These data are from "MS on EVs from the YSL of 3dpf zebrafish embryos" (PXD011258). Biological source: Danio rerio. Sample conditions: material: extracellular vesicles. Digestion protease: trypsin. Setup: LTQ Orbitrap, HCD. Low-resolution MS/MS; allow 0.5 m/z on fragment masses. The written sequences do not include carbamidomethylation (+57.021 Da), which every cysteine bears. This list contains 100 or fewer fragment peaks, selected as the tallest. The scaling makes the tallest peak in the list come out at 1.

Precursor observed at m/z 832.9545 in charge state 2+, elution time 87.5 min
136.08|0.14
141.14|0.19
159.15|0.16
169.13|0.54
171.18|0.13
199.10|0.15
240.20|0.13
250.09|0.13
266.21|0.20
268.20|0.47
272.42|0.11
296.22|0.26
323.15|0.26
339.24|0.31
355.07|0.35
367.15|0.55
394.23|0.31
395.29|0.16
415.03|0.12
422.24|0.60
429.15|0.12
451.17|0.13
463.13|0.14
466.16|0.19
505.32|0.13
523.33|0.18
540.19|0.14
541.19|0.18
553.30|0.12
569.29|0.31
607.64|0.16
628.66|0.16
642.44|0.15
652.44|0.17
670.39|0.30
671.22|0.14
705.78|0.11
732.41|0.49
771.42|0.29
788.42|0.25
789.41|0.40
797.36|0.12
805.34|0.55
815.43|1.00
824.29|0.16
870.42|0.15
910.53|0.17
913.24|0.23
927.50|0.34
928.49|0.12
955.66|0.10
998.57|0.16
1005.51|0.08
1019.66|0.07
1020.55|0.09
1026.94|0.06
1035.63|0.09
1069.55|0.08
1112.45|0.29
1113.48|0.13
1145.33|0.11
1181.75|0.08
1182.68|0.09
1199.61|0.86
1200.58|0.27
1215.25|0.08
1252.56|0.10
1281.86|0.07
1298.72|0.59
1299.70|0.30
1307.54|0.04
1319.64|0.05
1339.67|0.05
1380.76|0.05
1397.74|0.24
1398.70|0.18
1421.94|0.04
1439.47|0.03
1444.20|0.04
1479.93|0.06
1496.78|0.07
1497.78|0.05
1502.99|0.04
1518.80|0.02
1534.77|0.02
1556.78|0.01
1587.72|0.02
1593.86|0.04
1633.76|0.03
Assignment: APVVVSNAGVFTTFQK (0.98)
Chemical formula: C77H121N19O22
Calculated mass: 1663.8934 Da
Precursor mass error: +0.7 ppm
Intensity explained: 46%
Bonds covered: 13 of 15
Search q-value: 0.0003
Protein's organism: Danio rerio
Stretches of unproven order: F11-T12, F14-Q15
Peak identities:
mz,ion
422.24,y3
523.33,y4
771.42,y6
870.42,y7
927.50,y8
998.57,y9
1112.45,y10
1199.61,y11
1298.72,y12
1397.74,y13
1496.78,y14
1593.86,y15
797.36,y15(2+)
169.13,b2
268.20,b3
367.15,b4
553.30,b6
1518.80,b15
505.32,y4-H2O
1380.76,y13-NH3
1479.93,y14-NH3
250.09,b3-H2O
141.14,a2
240.20,a3
339.24,a4
824.29,p-H2O(2+)
928.49,y8+i
1113.48,y10+i
1200.58,y11+i
1299.70,y12+i
1398.70,y13+i
1497.78,y14+i